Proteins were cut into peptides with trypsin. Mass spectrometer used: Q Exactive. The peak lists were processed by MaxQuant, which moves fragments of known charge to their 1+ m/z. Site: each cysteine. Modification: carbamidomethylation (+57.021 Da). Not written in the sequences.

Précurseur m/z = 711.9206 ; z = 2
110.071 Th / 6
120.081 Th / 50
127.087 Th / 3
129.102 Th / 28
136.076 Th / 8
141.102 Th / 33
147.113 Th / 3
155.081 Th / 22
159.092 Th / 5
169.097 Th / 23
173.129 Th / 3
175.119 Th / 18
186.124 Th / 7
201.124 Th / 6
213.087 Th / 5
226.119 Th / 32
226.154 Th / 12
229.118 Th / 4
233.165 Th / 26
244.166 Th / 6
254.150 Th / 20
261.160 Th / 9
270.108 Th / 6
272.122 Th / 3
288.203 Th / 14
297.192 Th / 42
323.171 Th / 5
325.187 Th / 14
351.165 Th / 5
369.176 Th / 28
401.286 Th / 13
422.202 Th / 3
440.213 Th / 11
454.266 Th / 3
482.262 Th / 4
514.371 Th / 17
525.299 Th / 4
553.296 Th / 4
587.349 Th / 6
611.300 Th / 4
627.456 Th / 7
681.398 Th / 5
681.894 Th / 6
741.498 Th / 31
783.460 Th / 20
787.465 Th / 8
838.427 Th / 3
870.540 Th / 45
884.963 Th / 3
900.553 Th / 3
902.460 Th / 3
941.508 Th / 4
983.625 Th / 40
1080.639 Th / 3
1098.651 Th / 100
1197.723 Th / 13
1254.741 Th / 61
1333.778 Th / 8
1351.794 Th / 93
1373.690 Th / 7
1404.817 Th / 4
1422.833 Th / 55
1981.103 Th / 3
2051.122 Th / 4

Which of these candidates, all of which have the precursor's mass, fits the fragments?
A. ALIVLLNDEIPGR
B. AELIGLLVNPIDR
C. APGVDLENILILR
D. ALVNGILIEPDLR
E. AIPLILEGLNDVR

C

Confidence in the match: confident
Marked peaks: int(PG-CO) at 127.09, a2 at 141.10, int(PG) at 155.08, b2 at 169.10, y1 at 175.12, int(DL-CO) at 201.12, b3 at 226.12, int(DL) at 229.12, int(PGV) at 254.15, int(GVD) at 272.12, y2 at 288.20, a4 at 297.19, b4 at 325.19, int(PGVD) at 369.18, y3 at 401.29, b5-H2O at 422.20, b5 at 440.21, int(PGVDL) at 482.26, y4 at 514.37, b6 at 553.30, int(PGVDLE) at 611.30, y5 at 627.46, y6 at 741.50, y7 at 870.54, y8 at 983.63, y9-H2O at 1080.64, y9 at 1098.65, y10 at 1197.72, y11 at 1254.74, y12-H2O at 1333.78, y12 at 1351.79, p at 1422.83